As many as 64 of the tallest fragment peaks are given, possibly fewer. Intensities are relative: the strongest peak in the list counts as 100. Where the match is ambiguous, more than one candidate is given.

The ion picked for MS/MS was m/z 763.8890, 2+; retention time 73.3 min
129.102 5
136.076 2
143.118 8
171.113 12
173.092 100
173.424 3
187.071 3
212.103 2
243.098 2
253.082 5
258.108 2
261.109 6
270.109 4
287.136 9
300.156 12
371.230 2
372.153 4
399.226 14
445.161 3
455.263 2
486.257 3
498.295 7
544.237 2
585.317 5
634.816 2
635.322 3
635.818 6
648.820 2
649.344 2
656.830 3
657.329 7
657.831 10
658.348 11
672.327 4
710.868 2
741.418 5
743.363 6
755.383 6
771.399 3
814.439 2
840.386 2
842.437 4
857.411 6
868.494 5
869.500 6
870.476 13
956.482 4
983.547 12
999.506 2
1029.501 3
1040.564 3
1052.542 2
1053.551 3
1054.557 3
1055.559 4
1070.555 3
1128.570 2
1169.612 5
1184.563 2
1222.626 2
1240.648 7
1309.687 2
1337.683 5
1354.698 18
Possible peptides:
  AVEVVKDEIGEANPG, 99%
Theoretical neutral mass: 1525.7624 Da
Precursor mass error: +0.7 ppm
Cleavages seen: 11 of 14
Observed mass: 1525.763 Da
Residues whose order the peaks leave open: A1-V2, K6-D7, P14-G15
Peak annotations:
129.102 5 ?
136.076 2 ?
143.118 8 a2
171.113 12 b2
173.092 100 y2
173.424 3 ?
187.071 3 internal-GE
212.103 2 internal-NP
243.098 2 ?
253.082 5 ?
258.108 2 internal-GEA
261.109 6 ?
270.109 4 y3-17
287.136 9 y3
300.156 12 b3
371.230 2 a4
372.153 4 internal-GEAN
399.226 14 b4
445.161 3 ?
455.263 2 ?
486.257 3 internal-KDEI
498.295 7 b5
544.237 2 y6
585.317 5 b11^2+
634.816 2 ?
635.322 3 ?
635.818 6 ?
648.820 2 ?
649.344 2 ?
656.830 3 ?
657.329 7 y7
657.831 10 ?
658.348 11 ?
672.327 4 ?
710.868 2 ?
741.418 5 b7
743.363 6 ?
755.383 6 precursor-17^2+
771.399 3 ?
814.439 2 ?
840.386 2 ?
842.437 4 ?
857.411 6 ?
868.494 5 ?
869.500 6 ?
870.476 13 b8
956.482 4 ?
983.547 12 b9
999.506 2 ?
1029.501 3 y10
1040.564 3 b10
1052.542 2 ?
1053.551 3 ?
1054.557 3 ?
1055.559 4 ?
1070.555 3 ?
1128.570 2 y11
1169.612 5 b11
1184.563 2 ?
1222.626 2 b12-18
1240.648 7 b12
1309.687 2 ?
1337.683 5 b13-17
1354.698 18 b13

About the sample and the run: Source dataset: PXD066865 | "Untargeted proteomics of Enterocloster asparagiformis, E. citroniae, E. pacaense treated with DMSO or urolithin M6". Study of urolithin metabolism by gut Enterocloster species. Cultures of E. asparagiformis, E. citroniae and E. pacaense were treated with urolithin M6 or DMSO vehicle, and untargeted proteomics was used to find proteins induced by the urolithin, leading to a 10-hydroxy urolithin dehydroxylase operon (uxd). Anaerobic cultures treated 4 h with 50 µM urolithin M6 or DMSO; cells pelleted, PBS-washed, sonicated in Tris/NaCl lysis buffer with protease inhibitors; soluble proteins analysed by untargeted LC-MS/MS on an Orbitrap Fusion. The sample: material: cell lysate; treatment: vehicle (DMSO); time: 4 h. The digestion used trypsin. Which instrument? Orbitrap Fusion.